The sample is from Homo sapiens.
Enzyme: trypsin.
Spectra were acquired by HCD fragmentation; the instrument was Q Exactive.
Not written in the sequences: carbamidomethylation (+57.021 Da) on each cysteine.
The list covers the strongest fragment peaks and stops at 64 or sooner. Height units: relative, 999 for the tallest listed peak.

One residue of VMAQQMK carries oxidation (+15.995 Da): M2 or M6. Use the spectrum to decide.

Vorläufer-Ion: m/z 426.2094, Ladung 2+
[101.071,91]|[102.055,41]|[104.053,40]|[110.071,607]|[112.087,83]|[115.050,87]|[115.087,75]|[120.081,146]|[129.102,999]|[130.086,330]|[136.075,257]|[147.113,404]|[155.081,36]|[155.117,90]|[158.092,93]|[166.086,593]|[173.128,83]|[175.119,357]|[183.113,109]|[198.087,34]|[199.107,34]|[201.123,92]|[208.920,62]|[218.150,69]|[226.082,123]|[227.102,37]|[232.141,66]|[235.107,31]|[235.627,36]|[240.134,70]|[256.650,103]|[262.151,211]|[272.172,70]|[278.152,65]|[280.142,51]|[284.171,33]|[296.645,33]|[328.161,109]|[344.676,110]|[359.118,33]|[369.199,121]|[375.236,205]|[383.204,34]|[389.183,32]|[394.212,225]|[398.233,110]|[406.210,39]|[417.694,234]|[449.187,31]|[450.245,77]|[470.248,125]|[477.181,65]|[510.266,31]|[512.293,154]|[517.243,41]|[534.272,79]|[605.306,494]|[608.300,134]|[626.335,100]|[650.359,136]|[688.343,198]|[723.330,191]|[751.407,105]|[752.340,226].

Judged by y2 at 278.152, y4 at 534.272 and y5 at 605.306, the fit is to M2 and not to M6. The modified residue is M2: VM(ox)AQQMK.

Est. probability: 99%
Fragment matches:
147.113  y1
278.152  y2
406.210  y3
534.272  y4
605.306  y5
752.340  y6
129.102  y1-H2O
130.086  y1-NH3
389.183  y3-NH3
517.243  y4-NH3
688.343  y6-CH4SO
183.113  b2-CH4SO
510.266  b5-CH4SO
394.212  prec-CH4SO++
417.694  prec-NH3++
328.161  int(AQQ)
101.071  imm(Q)
104.053  imm(M)